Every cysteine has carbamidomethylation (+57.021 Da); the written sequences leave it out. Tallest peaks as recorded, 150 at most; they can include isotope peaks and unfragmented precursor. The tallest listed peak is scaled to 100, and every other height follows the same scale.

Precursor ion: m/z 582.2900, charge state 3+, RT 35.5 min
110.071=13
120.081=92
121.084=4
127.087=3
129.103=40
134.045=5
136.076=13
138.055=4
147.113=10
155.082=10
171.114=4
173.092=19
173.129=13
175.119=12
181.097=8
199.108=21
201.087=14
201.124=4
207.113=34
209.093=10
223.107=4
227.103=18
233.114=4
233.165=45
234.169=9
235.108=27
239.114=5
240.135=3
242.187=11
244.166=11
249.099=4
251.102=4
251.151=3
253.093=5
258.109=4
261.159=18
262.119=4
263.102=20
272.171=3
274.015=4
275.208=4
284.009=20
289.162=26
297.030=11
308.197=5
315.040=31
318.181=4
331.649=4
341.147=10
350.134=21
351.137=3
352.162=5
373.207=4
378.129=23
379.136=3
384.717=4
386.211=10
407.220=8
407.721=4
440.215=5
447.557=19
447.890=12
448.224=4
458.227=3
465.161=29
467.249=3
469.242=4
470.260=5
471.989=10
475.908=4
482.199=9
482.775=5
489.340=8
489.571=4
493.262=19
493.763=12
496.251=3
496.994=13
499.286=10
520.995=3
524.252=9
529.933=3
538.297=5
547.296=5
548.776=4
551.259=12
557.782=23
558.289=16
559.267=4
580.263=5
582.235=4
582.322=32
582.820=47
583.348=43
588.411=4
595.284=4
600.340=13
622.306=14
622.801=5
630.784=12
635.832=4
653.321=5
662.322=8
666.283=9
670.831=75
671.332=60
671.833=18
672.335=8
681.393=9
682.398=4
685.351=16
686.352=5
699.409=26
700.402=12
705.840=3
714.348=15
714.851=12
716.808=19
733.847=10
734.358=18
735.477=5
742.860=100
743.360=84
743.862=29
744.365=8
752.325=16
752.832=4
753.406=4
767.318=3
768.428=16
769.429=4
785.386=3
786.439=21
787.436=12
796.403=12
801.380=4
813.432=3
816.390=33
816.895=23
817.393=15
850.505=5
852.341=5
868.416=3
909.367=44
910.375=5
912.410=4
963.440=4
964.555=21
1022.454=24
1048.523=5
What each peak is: y1 (175.12), y2 (289.16), y3 (386.21), y7 (813.43), y7++ (407.22), y9++ (493.26), y10++ (557.78), y11++ (622.31), y12++ (670.83), y13++ (714.35), y14++ (742.86), y15++ (816.39), b2 (261.16), b3 (318.18), y7-NH3 (796.40), y10-H2O++ (548.78), y12-NH3++ (662.32), y13-NH3++ (705.84), y14-H2O++ (733.85), a2 (233.17), Imm-F (120.08), Imm-F iso1 (121.08), a2 iso1 (234.17), y7++ iso1 (407.72), y9++ iso1 (493.76), y12++ iso1 (671.33), y12++ iso2 (671.83), y12++ iso3 (672.34), y13++ iso1 (714.85), y14++ iso1 (743.36), y14++ iso2 (743.86), y14++ iso3 (744.37), y15++ iso1 (816.90), y15++ iso2 (817.39)
Candidates:
- LFGSPEEATPSSRPNR [99%]
Modifications: none
Matched intensity: 40%
Bonds covered: 11 of 15
Protein match: Jupiter microtubule associated homolog 2 (JPT2, Q9H910)
Residues: 27-42
Order not fixed by the main ion series: A8-T9, P10-R13

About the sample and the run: Biological source: Homo sapiens. Which fragmentation method? HCD.